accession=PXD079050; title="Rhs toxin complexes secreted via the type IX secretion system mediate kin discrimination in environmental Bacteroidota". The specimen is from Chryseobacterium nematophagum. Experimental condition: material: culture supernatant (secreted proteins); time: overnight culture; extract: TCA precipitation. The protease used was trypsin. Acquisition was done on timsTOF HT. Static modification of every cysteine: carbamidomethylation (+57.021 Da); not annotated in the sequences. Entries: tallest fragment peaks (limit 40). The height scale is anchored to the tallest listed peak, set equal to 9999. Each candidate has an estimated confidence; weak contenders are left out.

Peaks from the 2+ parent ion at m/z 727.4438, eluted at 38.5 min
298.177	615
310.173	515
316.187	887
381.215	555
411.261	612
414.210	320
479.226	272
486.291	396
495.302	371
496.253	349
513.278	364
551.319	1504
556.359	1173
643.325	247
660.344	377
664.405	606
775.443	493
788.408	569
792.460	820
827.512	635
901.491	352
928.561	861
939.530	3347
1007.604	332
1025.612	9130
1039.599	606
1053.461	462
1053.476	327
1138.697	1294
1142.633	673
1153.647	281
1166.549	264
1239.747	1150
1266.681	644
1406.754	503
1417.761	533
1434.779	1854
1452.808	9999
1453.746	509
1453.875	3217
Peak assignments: 298.177 [b3-H2O] | 316.187 [b3] | 411.261 [b4-H2O] | 556.359 [y5] | 827.512 [y8] | 928.561 [y9] | 1007.604 [y10-H2O] | 1025.612 [y10] | 1138.697 [y11] | 1239.747 [y12] | 1453.875 [precursor]
Top hit: TLTLPTTGIPVGKR
Estimated probability: 0.90
PTMs: none
Molecular formula: C65H116N18O19
Monoisotopic mass: 1452.8664 Da
Precursor neutral mass: 1452.873 Da
Residues the ladder does not order: T1-L2, T7-I9, P10-R14
Apparently also in the isolation window: GKNNVFQIGLAYK/2 at m/z 726.41, with 381.215 [y3] | 414.210 [b4] | 513.278 [b5] | 551.319 [y5] | 660.344 [b6] | 664.405 [y6] | 788.408 [b7] | 792.460 [y7] | 901.491 [b8] | 939.530 [y8] | 1142.633 [b11] | 1266.681 [y11]